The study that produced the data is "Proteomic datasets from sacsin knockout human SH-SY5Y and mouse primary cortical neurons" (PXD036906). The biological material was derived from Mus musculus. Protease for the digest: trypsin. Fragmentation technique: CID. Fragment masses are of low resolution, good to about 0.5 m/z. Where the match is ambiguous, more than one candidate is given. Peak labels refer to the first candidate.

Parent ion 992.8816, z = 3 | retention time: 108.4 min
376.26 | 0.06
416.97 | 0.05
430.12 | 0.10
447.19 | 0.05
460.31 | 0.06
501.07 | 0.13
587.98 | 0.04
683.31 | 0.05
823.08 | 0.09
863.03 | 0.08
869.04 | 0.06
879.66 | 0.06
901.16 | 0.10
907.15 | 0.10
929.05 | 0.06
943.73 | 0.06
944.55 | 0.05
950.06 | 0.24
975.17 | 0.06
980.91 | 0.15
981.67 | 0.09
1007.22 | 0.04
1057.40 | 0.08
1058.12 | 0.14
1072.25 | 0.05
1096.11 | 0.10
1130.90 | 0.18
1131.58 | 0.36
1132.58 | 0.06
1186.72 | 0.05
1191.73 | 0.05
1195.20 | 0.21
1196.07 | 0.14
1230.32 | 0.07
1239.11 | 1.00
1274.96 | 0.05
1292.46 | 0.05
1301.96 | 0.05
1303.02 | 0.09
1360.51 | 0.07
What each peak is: y1+ at 376.26, y3++ at 416.97, y4++ at 460.31, y7+ at 1274.96, y10++ at 823.08, y11++ at 879.66, y12++ at 929.05, y14++ at 1058.12, y15++ at 1131.58, y16++ at 1195.20, y17++ at 1239.11, y19++ at 1303.02, y19+++ at 869.04, y20++ at 1360.51, y20+++ at 907.15, y21+++ at 950.06, b4+ at 430.12, b5+ at 501.07, b6+ at 587.98, b8+ or y19-H2O+++ at 863.03
Best candidate: [Acetyl]-SQDGASQFQEVILQELELSVK[TMT6plex]K[TMT6plex]
Confidence in the match: confident
Calculated mass: 2975.6221 Da | Intensity explained: 66% | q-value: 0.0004 | Source protein: UTP--glucose-1-phosphate uridylyltransferase (Ugp2, Q91ZJ5) | Protein positions: 13-34 | Organism: Mus musculus | Precursor neutral mass: 2975.623 Da